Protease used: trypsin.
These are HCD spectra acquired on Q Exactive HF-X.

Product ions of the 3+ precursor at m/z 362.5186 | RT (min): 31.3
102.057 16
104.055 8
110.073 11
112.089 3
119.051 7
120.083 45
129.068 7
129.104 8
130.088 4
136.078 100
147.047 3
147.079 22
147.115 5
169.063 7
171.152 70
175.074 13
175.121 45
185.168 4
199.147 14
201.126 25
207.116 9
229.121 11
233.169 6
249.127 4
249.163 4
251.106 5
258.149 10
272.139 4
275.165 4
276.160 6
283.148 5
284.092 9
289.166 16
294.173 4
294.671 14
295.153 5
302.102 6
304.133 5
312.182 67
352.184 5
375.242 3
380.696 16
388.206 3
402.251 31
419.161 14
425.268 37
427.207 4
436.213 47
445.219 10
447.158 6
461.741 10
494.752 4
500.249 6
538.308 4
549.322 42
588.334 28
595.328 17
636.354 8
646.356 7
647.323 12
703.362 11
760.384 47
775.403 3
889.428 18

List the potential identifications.
YFEVRDEK
Estimated confidence: 99%

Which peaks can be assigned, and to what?
147.115 is y1 +K, 276.160 is y2 +E, 646.356 is y5 +VRD, 775.403 is y6 +E, 388.206 is y6^2, 461.741 is y7^2 +F, 129.104 is y1-H2O, 130.088 is y1-NH3, 258.149 is y2-H2O, 283.148 is a2, 102.057 is imm. E, 112.089 is imm. R-NH3, 120.083 is imm. F, 136.078 is imm. Y
Apparently also in the isolation window: VVEGDYIHR, 3+, precursor 363.19. Ions: 175.121 is y1, 199.147 is b2, 312.182 is y2, 425.268 is y3, 588.334 is y4, 703.362 is y5, 760.384 is y6, 889.428 is y7